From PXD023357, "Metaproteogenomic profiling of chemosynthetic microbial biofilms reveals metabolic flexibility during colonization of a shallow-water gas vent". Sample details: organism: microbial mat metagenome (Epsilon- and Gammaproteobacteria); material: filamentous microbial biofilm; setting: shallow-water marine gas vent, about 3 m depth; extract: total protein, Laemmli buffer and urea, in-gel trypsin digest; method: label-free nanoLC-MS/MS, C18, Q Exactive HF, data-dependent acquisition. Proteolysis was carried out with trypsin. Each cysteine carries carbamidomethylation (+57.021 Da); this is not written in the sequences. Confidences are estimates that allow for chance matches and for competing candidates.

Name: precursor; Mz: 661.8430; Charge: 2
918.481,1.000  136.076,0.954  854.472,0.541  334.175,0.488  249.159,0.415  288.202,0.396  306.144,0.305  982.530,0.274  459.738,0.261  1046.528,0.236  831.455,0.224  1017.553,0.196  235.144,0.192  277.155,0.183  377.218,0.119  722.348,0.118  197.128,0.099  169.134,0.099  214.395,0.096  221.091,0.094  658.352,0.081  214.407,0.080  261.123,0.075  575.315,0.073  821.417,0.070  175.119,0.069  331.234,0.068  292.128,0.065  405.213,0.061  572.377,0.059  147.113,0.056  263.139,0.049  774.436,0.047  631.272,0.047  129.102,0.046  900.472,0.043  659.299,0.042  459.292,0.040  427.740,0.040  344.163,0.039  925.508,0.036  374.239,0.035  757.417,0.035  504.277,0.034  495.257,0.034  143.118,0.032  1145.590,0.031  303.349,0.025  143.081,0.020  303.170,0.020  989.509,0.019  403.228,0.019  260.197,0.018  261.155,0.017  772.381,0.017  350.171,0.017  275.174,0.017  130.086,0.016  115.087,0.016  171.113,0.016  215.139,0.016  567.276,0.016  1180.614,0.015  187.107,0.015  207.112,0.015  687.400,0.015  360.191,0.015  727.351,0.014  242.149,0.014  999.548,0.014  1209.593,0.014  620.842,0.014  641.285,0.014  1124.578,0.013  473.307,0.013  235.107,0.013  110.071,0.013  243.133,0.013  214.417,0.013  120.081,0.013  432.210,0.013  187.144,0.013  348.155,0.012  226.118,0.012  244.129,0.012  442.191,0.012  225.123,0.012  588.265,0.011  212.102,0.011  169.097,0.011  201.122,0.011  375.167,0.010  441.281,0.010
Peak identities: 175.119 y1 +R, 288.202 y2 +L, 403.228 y3 +D, 504.277 y4 +T, 575.315 y5 +A, 722.348 y6 +M(ox), 821.417 y7 +V, 459.738 y8^2+ +P, 989.509 y9 +A, 495.257 y9^2+, 1046.528 y10 +G, 1209.593 y11 +Y, 277.155 b2 +LY, 334.175 b3 +G, 405.213 b4 +A, 658.352 y6-64, 757.417 y7-64, 854.472 y8-64, 427.740 y8-64^2+, 925.508 y9-64, 982.530 y10-64, 1145.590 y11-64, 249.159 a2, 377.218 a4, 169.097 internal AP, 169.134 internal PV-28, 197.128 internal PV, 221.091 internal YG, 226.118 internal GAP, 292.128 internal YGA, 344.163 internal PVM(ox), 631.272 internal PVM(ox)ATD, 136.076 immonium Y
Candidate sequences:
  LYGAPVM(ox)ATDLR	99%
PTMs: oxidation on M7 | Elemental formula: C58H95N15O18S | Error: +1.1 ppm | Cleavages seen: 11 of 11 | Peptide ends: one end was not made by the enzyme | Residues whose order the peaks leave open: none